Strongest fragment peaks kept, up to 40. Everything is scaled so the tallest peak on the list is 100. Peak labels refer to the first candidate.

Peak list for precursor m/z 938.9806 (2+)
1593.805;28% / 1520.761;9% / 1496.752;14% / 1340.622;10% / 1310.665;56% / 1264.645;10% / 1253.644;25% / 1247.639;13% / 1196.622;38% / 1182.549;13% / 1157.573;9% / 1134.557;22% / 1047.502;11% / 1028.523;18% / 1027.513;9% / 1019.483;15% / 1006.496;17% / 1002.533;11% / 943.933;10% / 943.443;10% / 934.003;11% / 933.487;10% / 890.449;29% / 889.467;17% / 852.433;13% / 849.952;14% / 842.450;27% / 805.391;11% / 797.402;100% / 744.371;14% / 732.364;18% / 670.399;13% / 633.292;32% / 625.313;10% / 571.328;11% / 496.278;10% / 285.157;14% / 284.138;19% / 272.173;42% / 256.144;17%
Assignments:
  744.371 y8
  1006.496 y10
  1134.557 y11
  1247.639 y12
  1520.761 y14
Matches: {"TLAASWLQYVSEAGPGAR": "90%"}
Mods: none; Formula: C84H129N23O26; Calculated mass: 1875.9479 Da; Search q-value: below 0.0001; Organism: Myxococcus xanthus; Neutral mass: 1875.947 Da

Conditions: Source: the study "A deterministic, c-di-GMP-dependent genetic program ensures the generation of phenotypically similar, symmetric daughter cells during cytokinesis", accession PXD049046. Biological source: Myxococcus xanthus. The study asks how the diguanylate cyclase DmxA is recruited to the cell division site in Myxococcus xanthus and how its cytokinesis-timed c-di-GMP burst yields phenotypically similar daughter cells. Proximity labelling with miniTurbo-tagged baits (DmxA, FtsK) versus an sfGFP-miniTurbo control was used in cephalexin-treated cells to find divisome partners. Sample conditions: material: cells; treatment: biotin 100 µM and cephalexin 35 µg/ml; time: 4 h; medium: 1% CTT liquid medium; extract: streptavidin enrichment of biotinylated proteins, on-bead tryptic digest. Enzyme used for proteolysis: trypsin. Which instrument and fragmentation? Orbitrap Exploris 480 and HCD.